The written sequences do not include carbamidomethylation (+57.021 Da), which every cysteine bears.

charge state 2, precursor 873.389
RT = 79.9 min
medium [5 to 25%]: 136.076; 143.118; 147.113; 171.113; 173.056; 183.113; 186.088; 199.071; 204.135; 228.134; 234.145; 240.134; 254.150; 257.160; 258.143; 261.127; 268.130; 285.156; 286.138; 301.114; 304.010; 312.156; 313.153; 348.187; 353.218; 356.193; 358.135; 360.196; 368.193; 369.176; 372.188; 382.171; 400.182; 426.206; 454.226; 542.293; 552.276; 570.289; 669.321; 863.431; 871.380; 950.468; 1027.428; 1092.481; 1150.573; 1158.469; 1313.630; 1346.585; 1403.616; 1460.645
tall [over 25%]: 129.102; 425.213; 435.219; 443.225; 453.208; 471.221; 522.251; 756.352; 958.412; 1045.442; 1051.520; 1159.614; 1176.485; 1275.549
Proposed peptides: {"DGLGGAVMSSDSFSSNSK": "99%"}
Modified residues: none; Formula: C70H112N20O30S; Intensity explained: 69%; Bond coverage: 16 of 17; Order not fixed by the main ion series: D1-G2
Peak annotations:
m/z 147.113: y1
m/z 234.145: y2
m/z 348.187: y3
m/z 435.219: y4
m/z 522.251: y5
m/z 669.321: y6
m/z 756.352: y7
m/z 871.380: y8
m/z 958.412: y9
m/z 1045.442: y10
m/z 1176.485: y11
m/z 1275.549: y12
m/z 1346.585: y13
m/z 1403.616: y14
m/z 1460.645: y15
m/z 173.056: b2
m/z 286.138: b3
m/z 400.182: b5
m/z 471.221: b6
m/z 570.289: b7
m/z 129.102: y1-H2O
m/z 1027.428: y10-H2O
m/z 1158.469: y11-H2O
m/z 268.130: b3-H2O
m/z 382.171: b5-H2O
m/z 453.208: b6-H2O
m/z 552.276: b7-H2O
m/z 258.143: a3
m/z 372.188: a5
m/z 443.225: a6
m/z 542.293: a7
m/z 143.118: int(GL-CO)
m/z 171.113: int(GL)
m/z 186.088: int(GGA)
m/z 228.134: int(GLG)
m/z 285.156: int(GLGG)

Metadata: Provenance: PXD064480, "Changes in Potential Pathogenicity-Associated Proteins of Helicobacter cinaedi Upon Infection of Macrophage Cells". The sample derives from Helicobacter cinaedi CCUG 18818 = ATCC BAA-847. Conditions of this sample: strain: ATCC BAA-847. The peptides result from digestion with trypsin. The mass spectrometer was Q Exactive HF.